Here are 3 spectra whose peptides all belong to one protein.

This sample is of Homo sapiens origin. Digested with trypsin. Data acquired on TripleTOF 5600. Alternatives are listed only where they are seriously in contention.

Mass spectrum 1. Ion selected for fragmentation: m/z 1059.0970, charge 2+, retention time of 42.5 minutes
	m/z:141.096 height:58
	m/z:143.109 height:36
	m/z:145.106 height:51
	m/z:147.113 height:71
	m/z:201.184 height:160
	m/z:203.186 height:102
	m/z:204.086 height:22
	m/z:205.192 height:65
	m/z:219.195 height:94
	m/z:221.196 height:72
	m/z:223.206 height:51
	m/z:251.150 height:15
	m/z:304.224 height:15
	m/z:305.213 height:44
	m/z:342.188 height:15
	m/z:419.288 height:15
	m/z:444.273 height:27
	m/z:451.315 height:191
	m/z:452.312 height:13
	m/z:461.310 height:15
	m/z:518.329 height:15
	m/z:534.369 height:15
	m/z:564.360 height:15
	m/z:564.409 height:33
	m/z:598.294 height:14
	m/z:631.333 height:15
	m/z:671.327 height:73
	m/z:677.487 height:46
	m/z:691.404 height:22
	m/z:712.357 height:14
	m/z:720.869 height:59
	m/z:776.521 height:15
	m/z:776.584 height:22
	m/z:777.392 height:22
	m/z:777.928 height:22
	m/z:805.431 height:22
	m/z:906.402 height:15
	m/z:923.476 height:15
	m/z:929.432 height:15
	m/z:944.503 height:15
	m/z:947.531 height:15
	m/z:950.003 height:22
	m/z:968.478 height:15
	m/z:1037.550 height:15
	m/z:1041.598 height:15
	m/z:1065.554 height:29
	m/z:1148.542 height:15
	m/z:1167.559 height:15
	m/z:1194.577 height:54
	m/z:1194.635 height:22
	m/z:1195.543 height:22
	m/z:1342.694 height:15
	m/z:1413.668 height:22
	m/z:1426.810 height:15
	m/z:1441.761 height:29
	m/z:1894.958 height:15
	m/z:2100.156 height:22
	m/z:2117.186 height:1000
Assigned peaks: precursor = 2117.186 | y1 = 451.315 | b8²⁺ = 671.327 | b9²⁺ = 720.869 | b7 = 1194.577 | y3 = 677.487 | cleaved tag = 305.213 | y2 = 564.409 | b3 = 691.404 | b10²⁺ = 777.392 | b4-NH3 = 805.431 | b1 = 461.310 | y6-NH3²⁺ = 518.329 | a2 = 534.369 | y9 = 1426.810 | b9-NH3²⁺ = 712.357
Peptide matches: {"(itraq8)-RTEMENEFVLIK(itraq8)": "99%"}

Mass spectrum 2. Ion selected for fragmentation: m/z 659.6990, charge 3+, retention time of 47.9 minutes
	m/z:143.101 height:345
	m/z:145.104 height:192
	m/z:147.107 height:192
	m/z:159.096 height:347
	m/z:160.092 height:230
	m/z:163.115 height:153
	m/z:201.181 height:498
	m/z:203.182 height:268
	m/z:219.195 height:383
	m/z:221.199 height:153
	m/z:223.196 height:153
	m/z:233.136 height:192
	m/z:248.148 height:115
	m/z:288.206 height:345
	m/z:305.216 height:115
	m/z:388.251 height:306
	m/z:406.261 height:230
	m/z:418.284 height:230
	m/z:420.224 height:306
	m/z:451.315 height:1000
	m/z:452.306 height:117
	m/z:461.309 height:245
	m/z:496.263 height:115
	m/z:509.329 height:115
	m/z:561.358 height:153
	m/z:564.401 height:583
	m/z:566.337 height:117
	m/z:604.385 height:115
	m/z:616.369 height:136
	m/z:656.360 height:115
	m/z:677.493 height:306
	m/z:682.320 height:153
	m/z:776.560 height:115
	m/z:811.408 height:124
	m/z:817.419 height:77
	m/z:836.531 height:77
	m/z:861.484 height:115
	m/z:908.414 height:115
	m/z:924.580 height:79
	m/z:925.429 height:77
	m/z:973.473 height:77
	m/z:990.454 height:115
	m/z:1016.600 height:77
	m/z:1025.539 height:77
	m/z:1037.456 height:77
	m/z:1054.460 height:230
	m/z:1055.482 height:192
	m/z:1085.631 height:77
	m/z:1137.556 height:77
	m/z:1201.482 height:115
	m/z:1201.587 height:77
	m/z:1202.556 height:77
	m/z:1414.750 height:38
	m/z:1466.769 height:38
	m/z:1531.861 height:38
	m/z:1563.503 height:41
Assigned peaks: y1 = 451.315 | y2 = 564.401 | y3 = 677.493 | b6 = 1054.460 | b1 = 406.261 | y4 = 776.560 | b5-NH3 = 908.414 | b5 = 925.429 | b6-NH3 = 1037.456
Peptide matches: {"(itraq8)-TEM(ox)ENEFVLIK(itraq8)": "99%"}

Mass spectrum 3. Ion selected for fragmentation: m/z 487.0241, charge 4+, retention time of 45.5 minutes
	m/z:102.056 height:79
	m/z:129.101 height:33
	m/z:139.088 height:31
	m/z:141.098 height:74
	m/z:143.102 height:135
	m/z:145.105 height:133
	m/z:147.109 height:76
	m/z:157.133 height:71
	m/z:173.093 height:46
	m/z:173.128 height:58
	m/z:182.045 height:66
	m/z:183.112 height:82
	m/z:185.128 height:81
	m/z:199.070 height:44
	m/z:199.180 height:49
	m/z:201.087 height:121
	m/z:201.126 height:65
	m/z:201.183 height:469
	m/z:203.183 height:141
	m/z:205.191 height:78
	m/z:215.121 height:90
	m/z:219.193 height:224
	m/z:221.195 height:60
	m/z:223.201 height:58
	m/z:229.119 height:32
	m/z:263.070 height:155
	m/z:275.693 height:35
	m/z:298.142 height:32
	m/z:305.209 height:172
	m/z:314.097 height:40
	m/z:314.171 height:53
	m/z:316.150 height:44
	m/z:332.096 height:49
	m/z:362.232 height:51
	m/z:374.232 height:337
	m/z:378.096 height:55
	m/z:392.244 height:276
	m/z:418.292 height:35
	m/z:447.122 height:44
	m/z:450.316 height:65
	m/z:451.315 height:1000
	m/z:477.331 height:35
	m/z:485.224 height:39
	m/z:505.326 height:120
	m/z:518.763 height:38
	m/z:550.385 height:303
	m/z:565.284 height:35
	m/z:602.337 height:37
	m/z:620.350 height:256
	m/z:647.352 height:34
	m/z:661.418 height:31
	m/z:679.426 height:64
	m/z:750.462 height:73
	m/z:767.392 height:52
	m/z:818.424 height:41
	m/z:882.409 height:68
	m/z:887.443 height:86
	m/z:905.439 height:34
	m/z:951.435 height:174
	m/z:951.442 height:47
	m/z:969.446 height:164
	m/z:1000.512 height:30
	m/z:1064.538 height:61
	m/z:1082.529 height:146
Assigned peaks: y1 = 451.315 | y2 = 550.385 | b1 = 392.244 | b3 = 620.350 | cleaved tag = 305.209 | b6 = 969.446 | int DM(ox) = 263.070 | b7 = 1082.529 | int AE = 201.087 | b2 = 505.326 | int IA = 185.128 | immonium E = 102.056 | y4 = 750.462 | int IA-CO = 157.133 | b5 = 882.409 | y3 = 679.426 | int DM(ox)D = 378.096 | int IAE = 314.171 | b4 = 767.392 | b6-H2O = 951.442 | int AE-CO = 173.093 | int DSI = 316.150 | b3-H2O = 602.337 | y2²⁺ = 275.693 | a2 = 477.331 | int LD = 229.119 | y3-H2O = 661.418
Peptide matches: {"(itraq8)-SLDM(ox)DSIIAEVK(itraq8)": "99%"}

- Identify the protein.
  Keratin, type II cytoskeletal 8 (KRT8, P05787).

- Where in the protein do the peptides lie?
  RTEMENEFVLIK (186-197), TEMENEFVLIK (187-197), SLDMDSIIAEVK (253-264).

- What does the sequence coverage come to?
  Covered: 24 of 483 residues = 5%.